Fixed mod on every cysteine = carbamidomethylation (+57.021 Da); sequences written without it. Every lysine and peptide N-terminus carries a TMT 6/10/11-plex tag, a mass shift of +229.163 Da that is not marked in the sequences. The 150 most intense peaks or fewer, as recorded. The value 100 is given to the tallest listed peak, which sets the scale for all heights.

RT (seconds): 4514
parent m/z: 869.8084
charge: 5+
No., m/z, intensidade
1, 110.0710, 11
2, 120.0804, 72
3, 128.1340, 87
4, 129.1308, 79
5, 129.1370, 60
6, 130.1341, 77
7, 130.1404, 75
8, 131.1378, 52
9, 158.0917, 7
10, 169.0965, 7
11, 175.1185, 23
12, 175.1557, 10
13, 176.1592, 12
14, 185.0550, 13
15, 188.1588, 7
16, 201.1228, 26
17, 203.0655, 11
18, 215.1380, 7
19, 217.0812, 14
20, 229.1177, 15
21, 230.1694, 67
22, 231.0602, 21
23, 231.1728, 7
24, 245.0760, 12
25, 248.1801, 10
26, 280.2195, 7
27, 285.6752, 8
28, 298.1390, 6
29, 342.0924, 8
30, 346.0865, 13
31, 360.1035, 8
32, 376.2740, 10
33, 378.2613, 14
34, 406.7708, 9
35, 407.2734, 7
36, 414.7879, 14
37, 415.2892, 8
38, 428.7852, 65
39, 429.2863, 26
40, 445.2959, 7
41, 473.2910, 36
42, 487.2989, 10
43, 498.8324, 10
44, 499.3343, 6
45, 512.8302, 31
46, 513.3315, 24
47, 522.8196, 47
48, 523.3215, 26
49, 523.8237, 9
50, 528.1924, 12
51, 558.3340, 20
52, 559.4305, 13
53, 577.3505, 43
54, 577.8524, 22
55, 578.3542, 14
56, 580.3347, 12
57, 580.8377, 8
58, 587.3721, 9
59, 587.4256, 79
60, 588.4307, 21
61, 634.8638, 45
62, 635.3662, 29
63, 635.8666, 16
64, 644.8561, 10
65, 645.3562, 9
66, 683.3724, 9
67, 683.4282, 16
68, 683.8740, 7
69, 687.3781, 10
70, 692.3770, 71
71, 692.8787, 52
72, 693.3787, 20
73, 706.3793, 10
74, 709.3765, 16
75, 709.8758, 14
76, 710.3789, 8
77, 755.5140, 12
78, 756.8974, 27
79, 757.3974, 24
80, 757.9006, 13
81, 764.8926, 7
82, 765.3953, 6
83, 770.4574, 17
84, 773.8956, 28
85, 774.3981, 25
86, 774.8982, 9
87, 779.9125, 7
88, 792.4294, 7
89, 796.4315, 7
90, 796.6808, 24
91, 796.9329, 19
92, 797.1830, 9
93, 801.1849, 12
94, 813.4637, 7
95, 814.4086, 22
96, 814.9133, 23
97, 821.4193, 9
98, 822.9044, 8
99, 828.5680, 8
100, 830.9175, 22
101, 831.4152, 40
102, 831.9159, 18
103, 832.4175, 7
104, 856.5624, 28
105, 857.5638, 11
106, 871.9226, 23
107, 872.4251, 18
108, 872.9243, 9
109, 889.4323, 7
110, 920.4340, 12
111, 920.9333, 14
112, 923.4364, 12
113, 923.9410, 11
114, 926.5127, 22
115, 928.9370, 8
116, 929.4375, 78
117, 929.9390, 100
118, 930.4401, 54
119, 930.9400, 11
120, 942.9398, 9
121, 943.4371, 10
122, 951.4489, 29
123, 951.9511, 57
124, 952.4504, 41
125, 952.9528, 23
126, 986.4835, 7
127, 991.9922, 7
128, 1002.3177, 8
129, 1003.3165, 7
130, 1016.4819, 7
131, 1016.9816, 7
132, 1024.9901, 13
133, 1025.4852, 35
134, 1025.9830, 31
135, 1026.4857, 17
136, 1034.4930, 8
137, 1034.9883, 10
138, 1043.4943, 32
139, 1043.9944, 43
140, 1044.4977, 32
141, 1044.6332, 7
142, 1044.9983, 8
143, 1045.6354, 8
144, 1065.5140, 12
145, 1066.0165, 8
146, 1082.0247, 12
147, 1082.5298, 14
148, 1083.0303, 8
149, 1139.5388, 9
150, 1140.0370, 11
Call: KPATPAEDDEDDDIDLFGS(ph)DNEEEDKEAAQLR (0.99)
Calculated monoisotopic mass: 4344.0051 Da
Precursor error: +0.1 ppm
Share of listed intensity explained: 81%
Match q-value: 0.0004
Protein: Elongation factor 1-delta (EEF1D, P29692)
Protein positions: 144-175
Residues whose order the peaks leave open: P2-A3, P5-A6, I14-D15, L16-D20, A29-L31
Peak assignments: 175.1185 (y1+), 487.2989 (y4+), 558.3340 (y5+), 687.3781 (y6+), 1044.6332 (y7+), 522.8196 (y7++), 580.3347 (y8++), 644.8561 (y9++), 709.3765 (y10++), 773.8956 (y11++), 830.9175 (y12++), 587.4256 (b1+), 755.5140 (b3+), 378.2613 (b3++), 856.5624 (b4+), 428.7852 (b4++), 512.8302 (b6++), 577.3505 (b7++), 634.8638 (b8++), 692.3770 (b9++), 756.8974 (b10++), 814.4086 (b11++), 871.9226 (b12++), 929.4375 (b13++), 1043.4943 (b15++), 158.0917 (y1-NH3+), 764.8926 (y11-H2O++), 951.4489 (y15-H3PO4++), 1024.9901 (y16-H3PO4++), 683.3724 (b9-H2O++), 920.4340 (b13-H2O++), 1034.4930 (b15-H2O++), 559.4305 (a1+), 828.5680 (a4+), 169.0965 (internal-PA), 201.1228 (internal-DI-CO), 203.0655 (internal-DD-CO), 217.0812 (internal-ED-CO), 229.1177 (internal-DI), 231.0602 (internal-DD), 245.0760 (internal-ED), 298.1390 (internal-PAE), 342.0924 (internal-EDD-H2O), 346.0865 (internal-DDD), 360.1035 (internal-EDD), 445.2959 (internal-DK-CO), 473.2910 (internal-DK), 528.1924 (internal-PAEDD), 120.0804 (immonium F), 230.1694 (intact tag), 128.1340 (tag reporter), 129.1308 (tag reporter), 129.1370 (tag reporter), 130.1341 (tag reporter), 130.1404 (tag reporter), 131.1378 (tag reporter), 231.1728 (intact tag isotope), 429.2863 (b4++ isotope), 513.3315 (b6++ isotope), 523.3215 (y7++ isotope), 523.8237 (y7++ 2nd isotope), 577.8524 (b7++ isotope), 578.3542 (b7++ 2nd isotope), 580.8377 (y8++ isotope), 588.4307 (b1+ isotope), 635.3662 (b8++ isotope), 635.8666 (b8++ 2nd isotope), 645.3562 (y9++ isotope), 683.8740 (b9-H2O++ isotope), 692.8787 (b9++ isotope), 693.3787 (b9++ 2nd isotope), 709.8758 (y10++ isotope), 710.3789 (y10++ 2nd isotope), 757.3974 (b10++ isotope), 757.9006 (b10++ 2nd isotope), 765.3953 (y11-H2O++ isotope), 774.3981 (y11++ isotope), 774.8982 (y11++ 2nd isotope), 814.9133 (b11++ isotope), 831.4152 (y12++ isotope), 831.9159 (y12++ 2nd isotope), 832.4175 (y12++ 3rd isotope), 857.5638 (b4+ isotope), 872.4251 (b12++ isotope), 872.9243 (b12++ 2nd isotope), 920.9333 (b13-H2O++ isotope), 929.9390 (b13++ isotope), 930.4401 (b13++ 2nd isotope), 930.9400 (b13++ 3rd isotope), 951.9511 (y15-H3PO4++ isotope), 952.4504 (y15-H3PO4++ 2nd isotope), 952.9528 (y15-H3PO4++ 3rd isotope), 1034.9883 (b15-H2O++ isotope), 1043.9944 (b15++ isotope), 1044.4977 (b15++ 2nd isotope), 1044.9983 (b15++ 3rd isotope), 1045.6354 (y7+ isotope)

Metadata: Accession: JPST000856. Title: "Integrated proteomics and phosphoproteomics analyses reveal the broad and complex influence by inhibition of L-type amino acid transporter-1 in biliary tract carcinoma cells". This sample is of Homo sapiens origin. Recorded for this sample: strain: KKU-213; material: biliary tract cancer cells; extract: IMAC phosphopeptide enrichment. Cleavage enzyme: trypsin. Mass spectrometer: Q Exactive.